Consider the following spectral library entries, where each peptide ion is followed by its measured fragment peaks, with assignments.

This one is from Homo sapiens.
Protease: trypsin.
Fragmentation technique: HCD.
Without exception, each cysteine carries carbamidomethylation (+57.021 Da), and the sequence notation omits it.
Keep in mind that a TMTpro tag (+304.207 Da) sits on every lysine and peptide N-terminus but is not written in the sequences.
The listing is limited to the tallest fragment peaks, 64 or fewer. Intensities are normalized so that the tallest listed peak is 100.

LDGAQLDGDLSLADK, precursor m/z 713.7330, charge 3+
110.071 61
120.081 95
135.227 12
136.075 45
163.641 23
175.118 31
212.101 26
227.756 52
244.573 25
359.696 30
418.300 32 b1+
451.321 91 y1+
514.809 25
533.331 25 b2+
550.804 88
560.883 27
566.350 67 y2+
580.361 34
589.665 26
590.345 38 b3+
626.029 30
637.385 100 y3+
651.403 29
661.384 77 b4+
668.360 39
765.445 26
789.444 87 b5+
815.423 72
837.501 33 y5+
928.522 40
1189.592 34 b9+
Posterior probability: 0.99

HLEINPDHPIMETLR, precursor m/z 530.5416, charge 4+
110.071 100 immonium H
120.081 5
162.882 4
175.119 15 y1+
179.093 5
207.643 37
213.087 7 internal-PD
215.139 10 internal-TL
221.640 29 b1++
225.098 8
227.757 11
228.134 4 internal-IN
243.134 10 internal-LE
264.185 5
278.183 11 b2++
305.216 9 whole tag
310.103 4
326.171 4
328.707 10
332.133 5
342.202 5
342.704 53 b3++
357.177 4 internal-EIN
385.249 7
399.246 10 b4++
414.280 16 a1+
417.245 6
420.893 10 b8+++
437.175 4
440.571 4
442.274 67 b1+
443.902 14
451.321 5
456.268 20 b5++
490.271 7
498.776 7
500.281 7 y4-H2O+
504.794 5 b6++
546.286 13
555.358 7 b2+
562.307 10 b7++
571.091 4
586.805 5
595.814 7
605.316 5
611.687 4
613.365 9
659.370 43
661.836 5 y11++
684.401 19 b3+
772.453 23
774.910 4
788.163 4
797.484 8 b4+
802.531 4
813.483 9
859.485 32
911.529 4 b5+
996.544 13
1208.623 5 y10+
1261.684 4
1707.227 4
1931.135 4
2090.434 4
Posterior probability: 0.90

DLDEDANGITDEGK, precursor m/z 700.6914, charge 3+
110.071 6
136.076 4
143.118 12 internal-GI-CO
144.076 6 internal-NG-CO
159.076 4 internal-DA-CO
169.060 3
171.076 7
171.113 4 internal-GI
172.072 19 internal-NG
186.087 7 internal-AN
187.071 5 internal-DA
189.087 10 internal-TD-CO
199.071 6 internal-TD-H2O
215.139 5 internal-IT
217.082 25 internal-TD
227.066 7 internal-DE-H2O
233.182 10
240.134 10
243.109 7 internal-ANG
245.077 22 internal-DE
272.160 5 internal-GIT
285.156 4 internal-NGI
305.215 9 whole tag
310.191 4 y3-H2O++
311.171 6
324.682 6
342.093 4 internal-DED-H2O
346.125 4 internal-TDE
358.136 4 internal-DANG
360.104 6 internal-DED
388.290 6
389.202 9
420.243 26 b1+
437.711 5
442.275 4
446.715 10
451.322 27 y1+
482.236 4
508.344 90 y2+
525.309 5
533.327 31 b2+
558.760 10
567.766 65
619.376 13 y3-H2O+
637.386 49 y3+
647.353 4
648.354 78 b3+
734.402 5 y4-H2O+
749.401 6 a4+
752.413 44 y4+
777.397 35 b4+
835.450 10 y5-H2O+
853.461 89 y5+
874.412 10 b5-H2O+
892.424 100 b5+
935.467 4 a6+
945.452 5 b6-H2O+
963.460 49 b6+
980.487 7
1049.508 3 a7+
1077.504 22 b7+
1116.512 6 b8-H2O+
1134.525 56 b8+
1247.608 4 b9+
Posterior probability: 0.99

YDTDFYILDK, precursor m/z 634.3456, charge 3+
110.071 8
119.049 5
120.081 67 immonium F
136.076 100 immonium Y
159.091 2
175.119 1
199.071 2
199.180 5
201.123 2 internal-LD-CO
227.755 1
229.118 1 internal-LD
230.172 7
232.178 2
233.181 3
249.160 5
283.144 2
305.216 8 whole tag
323.226 2
333.675 3
334.707 3
369.218 4
376.254 2
378.223 4
388.290 3
391.189 2
418.301 3
418.751 3
420.243 2
427.758 2
434.295 1 y1-NH3+
440.284 2 a1+
450.318 2
451.322 35 y1+
468.279 8 b1+
476.260 1
484.300 1
505.334 2
533.329 2
548.338 1 y2-H2O+
564.406 2
565.346 2
566.348 49 y2+
579.380 2
583.307 12 b2+
606.379 3
616.366 1
657.888 2
661.420 1 y3-H2O+
666.344 3 b3-H2O+
678.435 2
679.432 41 y3+
684.352 5 b3+
701.381 1
730.427 1
781.371 2 b4-H2O+
792.515 7 y4+
798.377 3
799.380 97 b4+
918.455 15 a5+
945.453 2
946.448 65 b5+
1081.517 9 a6+
1109.510 21 b6+
1222.600 1 b7+
Posterior probability: 0.99